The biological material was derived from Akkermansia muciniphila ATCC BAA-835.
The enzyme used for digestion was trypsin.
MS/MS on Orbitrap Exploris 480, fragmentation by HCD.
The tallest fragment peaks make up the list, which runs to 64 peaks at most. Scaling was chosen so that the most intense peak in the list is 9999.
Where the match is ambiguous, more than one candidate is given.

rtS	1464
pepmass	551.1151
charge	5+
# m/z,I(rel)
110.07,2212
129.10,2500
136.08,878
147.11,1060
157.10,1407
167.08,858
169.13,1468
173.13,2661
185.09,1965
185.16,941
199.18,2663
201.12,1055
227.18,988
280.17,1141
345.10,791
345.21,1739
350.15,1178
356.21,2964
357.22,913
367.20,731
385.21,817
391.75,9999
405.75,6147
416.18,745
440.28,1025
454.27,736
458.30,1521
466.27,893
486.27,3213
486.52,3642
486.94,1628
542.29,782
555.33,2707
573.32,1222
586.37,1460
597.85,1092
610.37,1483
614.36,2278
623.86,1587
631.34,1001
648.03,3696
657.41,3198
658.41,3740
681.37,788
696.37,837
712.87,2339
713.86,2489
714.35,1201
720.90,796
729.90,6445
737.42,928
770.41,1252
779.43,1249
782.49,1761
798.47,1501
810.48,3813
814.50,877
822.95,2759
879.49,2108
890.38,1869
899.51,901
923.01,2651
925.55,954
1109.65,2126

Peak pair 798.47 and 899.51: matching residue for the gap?
The interval measures 101.04 and matches threonine (T), residue mass 101.05.

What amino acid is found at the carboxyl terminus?
Residue: lysine (K).

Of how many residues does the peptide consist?
It has 25 residues.

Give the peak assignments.
110.07 = immonium H | 129.10 = y1-H2O | 147.11 = y1 | 157.10 = internal-PS-CO | 167.08 = internal-PS-H2O | 173.13 = a2 | 185.09 = internal-PS | 201.12 = b2 | 345.21 = y3 | 350.15 = internal-PDH | 356.21 = b6^2 | 385.21 = internal-PSLS | 405.75 = b7^2 | 454.27 = b8^2 | 458.30 = y4 | 486.94 = y13^3 | 555.33 = y10^2 | 573.32 = y5 | 586.37 = a5 | 597.85 = b11^2 | 614.36 = b5 | 623.86 = y11^2 | 648.03 = y18^3 | 720.90 = y13-H2O^2 | 729.90 = y13^2 | 779.43 = y14^2 | 782.49 = a7 | 798.47 = y7 | 810.48 = b7 | 822.95 = y15^2 | 879.49 = y16^2 | 899.51 = y8 | 923.01 = y17^2 | 1109.65 = y10

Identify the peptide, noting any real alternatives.
  SIRKEPVPSLSVPDHPLTPKDLPTK	99%

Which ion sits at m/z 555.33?
Peak at m/z 555.33, assigned y10^2: the last 10 residues (PLTPKDLPTK), charge 2+.